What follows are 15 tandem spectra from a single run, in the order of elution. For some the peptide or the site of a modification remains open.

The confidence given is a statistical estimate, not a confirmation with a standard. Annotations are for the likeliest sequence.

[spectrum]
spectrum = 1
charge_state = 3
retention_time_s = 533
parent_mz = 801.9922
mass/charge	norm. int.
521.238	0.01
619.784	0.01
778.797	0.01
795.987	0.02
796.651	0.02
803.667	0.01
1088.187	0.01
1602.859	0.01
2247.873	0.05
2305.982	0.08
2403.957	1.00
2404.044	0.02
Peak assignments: 2403.957 is precursor, 2247.873 is y21, 795.987 is precursor-H2O³⁺
Suggested sequence: VGPGNHGTEGSGGERHS[+79.9663]DTDSDR (very low) or VGPGNHGTEGSGGERHSDTDS[+79.9663]DR (very low) or VGPGNHGTEGS[+79.9663]GGERHSDTDSDR (very low) or VGPGNHGTEGSGGERHSDT[+79.9663]DSDR (very low)
The site of the modification is ambiguous.

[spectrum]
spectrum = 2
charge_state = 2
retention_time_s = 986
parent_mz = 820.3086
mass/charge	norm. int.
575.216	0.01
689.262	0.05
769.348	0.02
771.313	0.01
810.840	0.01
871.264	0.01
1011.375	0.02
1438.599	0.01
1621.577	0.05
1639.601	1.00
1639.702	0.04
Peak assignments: 1639.601 is precursor, 689.262 is y11²⁺, 769.348 is y6, 771.313 is precursor-H3PO4²⁺, 871.264 is b7, 575.216 is y8²⁺
Suggested sequence: MMNGGHY[+79.9663]TYSENR (fairly high)
Modified residues: phosphorylation on Y7 | Calculated mass: 1638.5956 Da | Intensity explained: 89% | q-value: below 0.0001 | From protein: Parkinson disease protein 7 (PARK7, Q99497)

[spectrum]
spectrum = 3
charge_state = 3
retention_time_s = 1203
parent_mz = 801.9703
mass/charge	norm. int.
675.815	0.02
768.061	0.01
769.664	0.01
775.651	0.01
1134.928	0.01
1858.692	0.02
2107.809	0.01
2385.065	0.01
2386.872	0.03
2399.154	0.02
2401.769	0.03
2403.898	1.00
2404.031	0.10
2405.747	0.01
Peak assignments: 2403.898 is precursor, 1858.692 is y14
Suggested sequence: HC[+57.0215]FTSPDY[+79.9663]QQQC[+57.0215]HEMAER (low) or HC[+57.0215]FTS[+79.9663]PDYQQQC[+57.0215]HEMAER (very low)
The site of the modification is ambiguous.

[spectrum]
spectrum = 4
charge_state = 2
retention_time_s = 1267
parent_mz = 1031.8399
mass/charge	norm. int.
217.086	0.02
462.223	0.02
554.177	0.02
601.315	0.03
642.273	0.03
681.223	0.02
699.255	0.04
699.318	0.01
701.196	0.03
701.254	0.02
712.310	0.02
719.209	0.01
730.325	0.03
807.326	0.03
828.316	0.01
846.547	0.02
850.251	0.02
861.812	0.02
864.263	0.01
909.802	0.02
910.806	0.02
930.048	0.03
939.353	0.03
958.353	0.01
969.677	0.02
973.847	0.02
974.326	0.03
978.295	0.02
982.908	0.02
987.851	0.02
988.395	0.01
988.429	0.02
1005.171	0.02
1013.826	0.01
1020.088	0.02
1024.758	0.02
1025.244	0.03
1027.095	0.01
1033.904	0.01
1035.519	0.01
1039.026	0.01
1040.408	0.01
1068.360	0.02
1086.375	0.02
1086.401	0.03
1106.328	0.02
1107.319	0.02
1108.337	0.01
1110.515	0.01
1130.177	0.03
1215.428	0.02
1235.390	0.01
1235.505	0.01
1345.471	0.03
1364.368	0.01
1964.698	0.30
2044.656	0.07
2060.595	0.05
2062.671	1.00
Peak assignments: 2062.671 is precursor, 699.255 is y6, 939.353 is y8-H2O, 701.196 is b6-H2O, 974.326 is y16²⁺, 730.325 is y7-H3PO4, 1086.401 is y9, 909.802 is y15²⁺, 217.086 is a2, 1106.328 is b9, 1068.360 is y9-H2O, 1215.428 is y10, 988.429 is y9-H3PO4, 828.316 is y7, 719.209 is b6, 1235.390 is b10
Suggested sequence: DEDDDEEEEEEGGS[+79.9663]WGR (fairly high)
Modified residues: phosphorylation on S14 | Calculated mass: 2061.6597 Da | Intensity explained: 53% | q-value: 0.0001 | From protein: HCLS1-associated protein X-1 (HAX1, O00165)

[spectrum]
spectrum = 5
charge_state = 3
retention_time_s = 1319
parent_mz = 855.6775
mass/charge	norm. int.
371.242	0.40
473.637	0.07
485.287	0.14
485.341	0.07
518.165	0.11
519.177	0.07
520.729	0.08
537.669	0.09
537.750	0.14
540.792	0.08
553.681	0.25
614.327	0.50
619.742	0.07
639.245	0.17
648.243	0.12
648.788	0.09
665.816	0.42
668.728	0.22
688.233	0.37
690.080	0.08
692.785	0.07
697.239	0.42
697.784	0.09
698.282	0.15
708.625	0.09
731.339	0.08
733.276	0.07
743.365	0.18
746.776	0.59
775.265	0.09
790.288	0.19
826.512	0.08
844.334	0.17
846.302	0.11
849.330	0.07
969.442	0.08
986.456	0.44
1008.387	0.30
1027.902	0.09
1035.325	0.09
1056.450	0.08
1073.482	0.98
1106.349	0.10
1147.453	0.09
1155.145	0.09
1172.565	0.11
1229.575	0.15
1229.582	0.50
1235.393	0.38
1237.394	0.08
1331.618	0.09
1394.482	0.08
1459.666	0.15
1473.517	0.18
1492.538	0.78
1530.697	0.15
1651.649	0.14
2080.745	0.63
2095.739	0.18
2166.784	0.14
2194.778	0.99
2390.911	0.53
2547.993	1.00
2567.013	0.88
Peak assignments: 2194.778 is b19, 1073.482 is y9, 1492.538 is b13, 2080.745 is b18, 746.776 is b13²⁺, 2390.911 is b21, 614.327 is y5, 986.456 is y8, 665.816 is y12²⁺, 697.239 is b12²⁺, 371.242 is y3, 1235.393 is b10, 688.233 is b12-H2O²⁺, 1008.387 is b9-H3PO4, 553.681 is b9²⁺, 668.728 is b11²⁺, 790.288 is b14²⁺, 743.365 is y6, 1530.697 is y14, 1459.666 is y13, 698.282 is b13-H3PO4²⁺ 13C, 1229.575 is y11, 2166.784 is a19, 485.287 is y4, 648.243 is b12-H3PO4²⁺, 846.302 is b15-NH3²⁺, 518.165 is b8²⁺, 1172.565 is y10, 1106.349 is b9, 1035.325 is b8, 697.784 is b13-H3PO4²⁺, 1056.450 is y9-NH3, 969.442 is y8-NH3, 473.637 is b7-H2O²⁺, 619.742 is b11-H3PO4²⁺
Suggested sequence: SREQS[+79.9663]S[+79.9663]EAAETGVSENEENPVR (low) or S[+79.9663]REQSS[+79.9663]EAAETGVSENEENPVR (very low) or S[+79.9663]REQS[+79.9663]SEAAETGVSENEENPVR (very low)
The site of the modification is ambiguous.
From protein: Sister chromatid cohesion protein PDS5 homolog A (PDS5A, Q29RF7)

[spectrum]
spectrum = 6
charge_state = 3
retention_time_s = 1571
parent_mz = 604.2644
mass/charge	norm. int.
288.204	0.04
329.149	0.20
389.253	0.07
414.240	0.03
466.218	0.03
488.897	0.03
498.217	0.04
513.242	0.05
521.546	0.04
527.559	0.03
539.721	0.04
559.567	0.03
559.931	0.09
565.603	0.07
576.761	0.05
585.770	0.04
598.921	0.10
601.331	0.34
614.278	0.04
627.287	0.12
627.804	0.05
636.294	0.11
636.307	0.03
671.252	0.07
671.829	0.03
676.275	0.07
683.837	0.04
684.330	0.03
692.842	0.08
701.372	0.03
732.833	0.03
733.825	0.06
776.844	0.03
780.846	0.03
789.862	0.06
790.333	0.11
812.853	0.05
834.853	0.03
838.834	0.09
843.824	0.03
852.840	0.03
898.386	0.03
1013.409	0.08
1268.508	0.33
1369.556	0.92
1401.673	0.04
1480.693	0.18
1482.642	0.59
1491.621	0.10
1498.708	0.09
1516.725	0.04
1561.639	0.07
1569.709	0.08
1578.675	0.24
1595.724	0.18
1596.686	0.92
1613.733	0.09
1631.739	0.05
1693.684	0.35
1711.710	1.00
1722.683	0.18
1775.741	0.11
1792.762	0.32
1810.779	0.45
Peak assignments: 1711.710 is y13, 1369.556 is y10, 1596.686 is y12, 1482.642 is y11, 1810.779 is precursor, 601.331 is y5, 1268.508 is y9, 1578.675 is y12-H2O, 329.149 is b3, 790.333 is y12-NH3²⁺, 636.294 is y10-H3PO4²⁺, 1613.733 is y13-H3PO4, 1498.708 is y12-H3PO4, 692.842 is y11-H3PO4²⁺, 676.275 is y10-H2O²⁺, 389.253 is y3, 513.242 is y8²⁺, 585.770 is y9-H3PO4²⁺, 288.204 is y2
Suggested sequence: VDNLTY[+79.9663]RTS[+79.9663]PDTLR (medium) or VDNLTYRT[+79.9663]S[+79.9663]PDTLR (very low) or VDNLTY[+79.9663]RT[+79.9663]SPDTLR (very low)
The site of the modification is ambiguous.
From protein: Serine/arginine-rich splicing factor 2 (SRSF2, Q01130)

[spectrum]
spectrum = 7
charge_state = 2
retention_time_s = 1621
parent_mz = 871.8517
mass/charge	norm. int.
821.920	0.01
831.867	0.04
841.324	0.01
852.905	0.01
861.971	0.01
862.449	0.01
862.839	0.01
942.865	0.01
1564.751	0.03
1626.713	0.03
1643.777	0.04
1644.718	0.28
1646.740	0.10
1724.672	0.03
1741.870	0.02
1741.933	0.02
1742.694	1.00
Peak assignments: 1742.694 is precursor, 862.839 is precursor-H2O²⁺
Suggested sequence: RGPGLY[+79.9663]Y[+79.9663]VDSEGNR (very low) or RGPGLYY[+79.9663]VDS[+79.9663]EGNR (very low) or RGPGLY[+79.9663]YVDS[+79.9663]EGNR (very low)
The site of the modification is ambiguous.

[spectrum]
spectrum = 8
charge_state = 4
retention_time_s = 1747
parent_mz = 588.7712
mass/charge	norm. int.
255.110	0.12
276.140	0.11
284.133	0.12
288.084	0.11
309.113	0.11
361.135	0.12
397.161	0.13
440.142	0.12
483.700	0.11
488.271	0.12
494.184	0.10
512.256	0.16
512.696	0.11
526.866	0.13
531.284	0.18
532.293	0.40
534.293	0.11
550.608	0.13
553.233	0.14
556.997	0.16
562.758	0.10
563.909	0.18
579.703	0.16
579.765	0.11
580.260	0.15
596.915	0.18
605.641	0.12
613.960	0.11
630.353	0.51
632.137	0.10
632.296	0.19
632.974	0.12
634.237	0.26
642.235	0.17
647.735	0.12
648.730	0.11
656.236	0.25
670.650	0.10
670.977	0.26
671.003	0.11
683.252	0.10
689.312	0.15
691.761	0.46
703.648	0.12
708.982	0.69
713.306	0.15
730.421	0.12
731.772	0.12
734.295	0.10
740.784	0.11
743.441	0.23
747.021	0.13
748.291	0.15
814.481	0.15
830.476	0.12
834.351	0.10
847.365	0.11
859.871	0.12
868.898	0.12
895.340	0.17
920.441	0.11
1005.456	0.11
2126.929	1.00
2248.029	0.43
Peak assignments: 708.982 is y19³⁺, 630.353 is y6, 743.441 is y7, 632.296 is y17³⁺, 531.284 is y5, 512.256 is y13³⁺, 814.481 is y8, 550.608 is y14³⁺, 361.135 is int(DGTS), 868.898 is y15²⁺, 288.084 is int(DDG), 1005.456 is y18²⁺, 670.650 is y18³⁺
Suggested sequence: NIDDGTSDRPY[+79.9663]SHALVAGIDR (fairly high)
Modified residues: phosphorylation on Y11 | Calculated mass: 2351.0543 Da | Intensity explained: 25% | From protein: Large ribosomal subunit protein eL27 (RPL27, P61353)

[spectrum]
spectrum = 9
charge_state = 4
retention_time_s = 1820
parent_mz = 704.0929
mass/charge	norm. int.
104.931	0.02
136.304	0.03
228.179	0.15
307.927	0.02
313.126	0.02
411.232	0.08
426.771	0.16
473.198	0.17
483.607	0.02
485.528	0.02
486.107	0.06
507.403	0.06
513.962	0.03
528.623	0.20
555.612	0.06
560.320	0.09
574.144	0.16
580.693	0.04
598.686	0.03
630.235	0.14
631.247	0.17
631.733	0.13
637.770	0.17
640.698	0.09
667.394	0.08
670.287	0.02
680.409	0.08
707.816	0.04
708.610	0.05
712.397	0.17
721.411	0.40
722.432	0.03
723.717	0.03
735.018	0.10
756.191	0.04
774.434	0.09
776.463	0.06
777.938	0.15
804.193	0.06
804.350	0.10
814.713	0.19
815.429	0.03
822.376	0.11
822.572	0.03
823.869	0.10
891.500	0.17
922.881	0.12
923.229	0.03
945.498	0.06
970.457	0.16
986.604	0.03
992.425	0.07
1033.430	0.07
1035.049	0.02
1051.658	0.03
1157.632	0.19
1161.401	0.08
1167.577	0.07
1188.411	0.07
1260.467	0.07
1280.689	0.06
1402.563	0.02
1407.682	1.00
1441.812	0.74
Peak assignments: 1441.812 is y13, 721.411 is y13²⁺, 1157.632 is y10, 712.397 is y13-H2O²⁺, 777.938 is y14²⁺, 630.235 is b9²⁺, 774.434 is y6, 411.232 is int(KPNA), 580.693 is b8²⁺
Suggested sequence: VKETTY[+79.9663]Y[+79.9663]DVLGVKPNATQEELKK (low)

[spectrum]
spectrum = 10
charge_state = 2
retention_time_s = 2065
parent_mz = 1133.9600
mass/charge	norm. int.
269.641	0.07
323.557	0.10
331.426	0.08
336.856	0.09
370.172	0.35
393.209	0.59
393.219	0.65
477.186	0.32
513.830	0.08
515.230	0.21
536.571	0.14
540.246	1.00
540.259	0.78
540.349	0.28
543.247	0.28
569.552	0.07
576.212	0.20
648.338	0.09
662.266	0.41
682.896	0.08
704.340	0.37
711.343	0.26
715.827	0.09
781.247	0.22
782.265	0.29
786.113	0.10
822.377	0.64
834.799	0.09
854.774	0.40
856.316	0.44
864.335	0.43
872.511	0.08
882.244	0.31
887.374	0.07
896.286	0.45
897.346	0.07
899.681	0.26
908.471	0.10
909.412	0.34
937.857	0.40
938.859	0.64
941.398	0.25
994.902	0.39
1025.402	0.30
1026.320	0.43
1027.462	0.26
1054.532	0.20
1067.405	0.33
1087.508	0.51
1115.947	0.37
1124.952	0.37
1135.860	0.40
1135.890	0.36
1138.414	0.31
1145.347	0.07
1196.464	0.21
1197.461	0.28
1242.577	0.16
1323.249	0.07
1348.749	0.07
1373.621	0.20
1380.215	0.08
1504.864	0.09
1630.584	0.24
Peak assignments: 540.246 is b5, 822.377 is b8, 393.209 is b4, 896.286 is y7, 864.335 is y15²⁺, 937.857 is y16²⁺, 1124.952 is precursor-H2O²⁺, 370.172 is int(PGQS), 909.412 is b9, 1138.414 is y9, 1630.584 is y14, 781.247 is y6, 1242.577 is b12
Suggested sequence: [-17.0265]-QPAIM[+15.9949]PGQSYGLEDGSC[+57.0215]SY[+79.9663]K (fairly high)
Modified residues: cyclisation to pyroglutamate on the N-terminus, oxidation on M5, carbamidomethylation on C17 and phosphorylation on Y19 | Calculated mass: 2265.8960 Da | Intensity explained: 31% | From protein: Heterogeneous nuclear ribonucleoprotein L (HNRNPL, P14866)

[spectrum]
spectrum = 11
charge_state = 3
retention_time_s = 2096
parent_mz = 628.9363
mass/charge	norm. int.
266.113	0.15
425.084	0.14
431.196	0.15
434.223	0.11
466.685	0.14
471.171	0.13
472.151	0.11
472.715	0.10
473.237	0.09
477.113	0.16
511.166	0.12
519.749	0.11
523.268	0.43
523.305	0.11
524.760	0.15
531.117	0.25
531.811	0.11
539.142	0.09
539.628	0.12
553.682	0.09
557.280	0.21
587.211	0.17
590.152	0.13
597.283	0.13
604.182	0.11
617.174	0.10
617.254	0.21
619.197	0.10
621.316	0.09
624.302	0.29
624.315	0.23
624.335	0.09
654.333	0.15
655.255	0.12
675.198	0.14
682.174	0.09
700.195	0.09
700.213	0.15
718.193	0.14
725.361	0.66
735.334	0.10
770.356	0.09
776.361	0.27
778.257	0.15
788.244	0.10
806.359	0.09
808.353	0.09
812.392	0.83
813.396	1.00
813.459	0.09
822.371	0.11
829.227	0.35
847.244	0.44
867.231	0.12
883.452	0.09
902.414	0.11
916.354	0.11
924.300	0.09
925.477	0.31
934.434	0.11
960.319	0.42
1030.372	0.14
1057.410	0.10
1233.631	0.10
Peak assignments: 812.392 is y7, 725.361 is y6, 847.244 is b6, 523.268 is y4, 960.319 is b7, 829.227 is b6-H2O, 925.477 is y8, 624.315 is y5, 718.193 is b5, 700.195 is b5-H2O
Suggested sequence: DY[+79.9663]EETELISTTANYR (high)
Modified residues: phosphorylation on Y2 | Calculated mass: 1883.7826 Da | Intensity explained: 33% | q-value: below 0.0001 | From protein: Protein Red (IK, Q13123)

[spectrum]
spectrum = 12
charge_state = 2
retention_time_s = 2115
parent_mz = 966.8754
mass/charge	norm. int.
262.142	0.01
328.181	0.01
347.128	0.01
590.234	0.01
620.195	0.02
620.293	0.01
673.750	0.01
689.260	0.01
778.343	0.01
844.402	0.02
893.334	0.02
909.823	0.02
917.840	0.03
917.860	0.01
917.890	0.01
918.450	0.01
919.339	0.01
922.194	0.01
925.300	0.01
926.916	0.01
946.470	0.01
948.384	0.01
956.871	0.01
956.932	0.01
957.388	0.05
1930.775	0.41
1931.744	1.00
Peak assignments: 620.195 is y4, 262.142 is y2, 917.890 is precursor-H3PO4²⁺
Suggested sequence: VPMYEEQWSYY[+79.9663]DDK (low) or VPMYEEQWS[+79.9663]YYDDK (very low)
The site of the modification is ambiguous.

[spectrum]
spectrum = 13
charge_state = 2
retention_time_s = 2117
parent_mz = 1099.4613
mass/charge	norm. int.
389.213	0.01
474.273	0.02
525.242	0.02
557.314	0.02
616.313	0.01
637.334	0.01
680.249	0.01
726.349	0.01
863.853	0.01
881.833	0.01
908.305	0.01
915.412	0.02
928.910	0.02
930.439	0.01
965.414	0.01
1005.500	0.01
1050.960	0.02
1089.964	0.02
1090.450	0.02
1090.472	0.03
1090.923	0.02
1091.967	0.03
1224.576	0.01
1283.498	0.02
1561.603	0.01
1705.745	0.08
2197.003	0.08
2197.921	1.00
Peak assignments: 2197.921 is precursor, 1283.498 is y10, 915.412 is b7, 474.273 is b4, 1090.450 is precursor-H2O²⁺, 637.334 is b5, 1561.603 is y12
Suggested sequence: FVINYDYPNSSEDY[+79.9663]VHR (very low) or FVINYDYPNSS[+79.9663]EDYVHR (very low) or FVINYDYPNS[+79.9663]SEDYVHR (very low)
The site of the modification is ambiguous.

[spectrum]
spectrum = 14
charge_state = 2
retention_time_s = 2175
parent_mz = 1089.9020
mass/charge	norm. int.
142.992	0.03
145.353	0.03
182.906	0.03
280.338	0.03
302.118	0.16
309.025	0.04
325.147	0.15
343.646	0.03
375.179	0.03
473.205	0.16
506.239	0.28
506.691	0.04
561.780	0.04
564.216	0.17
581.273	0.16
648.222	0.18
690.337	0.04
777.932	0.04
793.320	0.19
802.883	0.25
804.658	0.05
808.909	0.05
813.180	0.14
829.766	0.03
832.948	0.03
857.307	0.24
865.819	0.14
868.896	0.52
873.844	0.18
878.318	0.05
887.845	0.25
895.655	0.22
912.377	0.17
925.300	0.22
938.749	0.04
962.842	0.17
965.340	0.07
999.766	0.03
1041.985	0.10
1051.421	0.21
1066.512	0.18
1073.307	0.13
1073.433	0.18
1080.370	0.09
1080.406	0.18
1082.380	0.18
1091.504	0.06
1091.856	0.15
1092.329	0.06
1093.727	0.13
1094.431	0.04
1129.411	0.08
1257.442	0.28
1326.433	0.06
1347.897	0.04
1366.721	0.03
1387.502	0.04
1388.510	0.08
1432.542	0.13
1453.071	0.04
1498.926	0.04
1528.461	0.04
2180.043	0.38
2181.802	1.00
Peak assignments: 506.239 is y4, 1257.442 is y9, 857.307 is y13-NH3²⁺, 1051.421 is b8, 793.320 is b6, 564.216 is b4, 302.118 is b2, 865.819 is y13²⁺, 965.340 is y7, 878.318 is y6
Suggested sequence: WDFDTQEEYSEY[+79.9663]MNNK (high)
Modified residues: phosphorylation on Y12 | Calculated mass: 2177.7925 Da | Intensity explained: 21% | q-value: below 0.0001 | From protein: Protein Red (IK, Q13123)

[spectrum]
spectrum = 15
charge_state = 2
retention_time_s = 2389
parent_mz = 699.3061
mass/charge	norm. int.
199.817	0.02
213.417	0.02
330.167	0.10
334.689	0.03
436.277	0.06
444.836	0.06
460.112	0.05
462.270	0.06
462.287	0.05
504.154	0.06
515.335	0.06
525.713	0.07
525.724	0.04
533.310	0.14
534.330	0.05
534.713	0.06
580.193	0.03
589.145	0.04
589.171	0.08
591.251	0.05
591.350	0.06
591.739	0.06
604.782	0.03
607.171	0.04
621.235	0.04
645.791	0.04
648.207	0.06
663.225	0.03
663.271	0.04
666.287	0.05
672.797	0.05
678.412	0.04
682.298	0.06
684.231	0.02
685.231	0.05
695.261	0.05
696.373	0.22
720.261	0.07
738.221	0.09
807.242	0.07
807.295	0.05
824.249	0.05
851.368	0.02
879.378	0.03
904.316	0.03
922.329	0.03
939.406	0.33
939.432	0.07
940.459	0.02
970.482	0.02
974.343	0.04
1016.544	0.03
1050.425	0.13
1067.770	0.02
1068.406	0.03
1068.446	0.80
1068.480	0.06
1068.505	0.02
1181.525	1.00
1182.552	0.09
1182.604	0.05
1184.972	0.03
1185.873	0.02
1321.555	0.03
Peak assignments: 1181.525 is y9, 1068.446 is y8, 939.406 is y7, 696.373 is y6, 533.310 is y5, 1050.425 is y8-H2O, 330.167 is b3, 462.270 is y4, 525.724 is y8-H2O²⁺, 684.231 is b5-H2O
Suggested sequence: SEIEY[+79.9663]YAMLAK (high)
Modified residues: phosphorylation on Y5 | Calculated mass: 1396.5986 Da | Intensity explained: 54% | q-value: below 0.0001 | From protein: Large ribosomal subunit protein eL30 (RPL30, P62888)

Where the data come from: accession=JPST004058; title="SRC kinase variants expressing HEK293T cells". In terms of species, the sample is from Homo sapiens. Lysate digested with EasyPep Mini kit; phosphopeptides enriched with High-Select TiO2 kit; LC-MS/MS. Experimental condition: strain: HEK293T; material: cell lysate; extract: TiO2 phosphopeptide enrichment. Digestion enzyme: trypsin.